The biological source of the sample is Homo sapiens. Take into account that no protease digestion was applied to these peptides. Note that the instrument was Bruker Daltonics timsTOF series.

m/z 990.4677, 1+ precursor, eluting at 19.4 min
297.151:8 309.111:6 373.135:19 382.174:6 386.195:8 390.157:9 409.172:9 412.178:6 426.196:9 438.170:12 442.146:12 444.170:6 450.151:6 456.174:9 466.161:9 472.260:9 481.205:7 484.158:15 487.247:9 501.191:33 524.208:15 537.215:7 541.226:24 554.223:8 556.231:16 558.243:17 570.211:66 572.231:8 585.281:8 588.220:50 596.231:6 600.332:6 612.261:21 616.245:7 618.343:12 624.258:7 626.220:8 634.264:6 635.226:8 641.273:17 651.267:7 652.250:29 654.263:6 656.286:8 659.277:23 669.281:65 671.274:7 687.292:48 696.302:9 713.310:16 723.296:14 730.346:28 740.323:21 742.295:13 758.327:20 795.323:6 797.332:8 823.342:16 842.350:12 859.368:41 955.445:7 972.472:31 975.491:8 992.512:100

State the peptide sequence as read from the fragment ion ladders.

The precursor, m/z 990.4677 with charge state 1+, has neutral mass 989.460 Da.

Beginning at a proton (1.007), read the b ions from the N-terminus:
b 373.135: +372.128 = an open gap
b 501.191: +128.056 = Q
b 588.220: +87.029 = S
b 687.292: +99.072 = V
b 758.327: +71.035 = A
b 859.368: +101.041 = T
The last b ion falls 113.09 short of MH+ minus water, which corresponds to L/I

Reading, N- to C-terminus: [gap 372.128]QSVATL (unresolved stretches are given as masses). Mass does not tell L from I, so L stands for either.

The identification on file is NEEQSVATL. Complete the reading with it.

372.128 Da is NEE, whose residues add up to 372.128.
The peptide's calculated mass is 989.467 Da.

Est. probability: 0.99
What each peak is:
b5-18 570.211
b6-18 669.281
b5 588.220
b6 687.292
b8 859.368
b4 501.191
parent-18 972.472
y7-17 730.346
b7-18 740.323
b7 758.327
b3 373.135
b4-17 484.158
y6 618.343
b8-17 842.350
internal QSVA 386.195
y6-18 600.332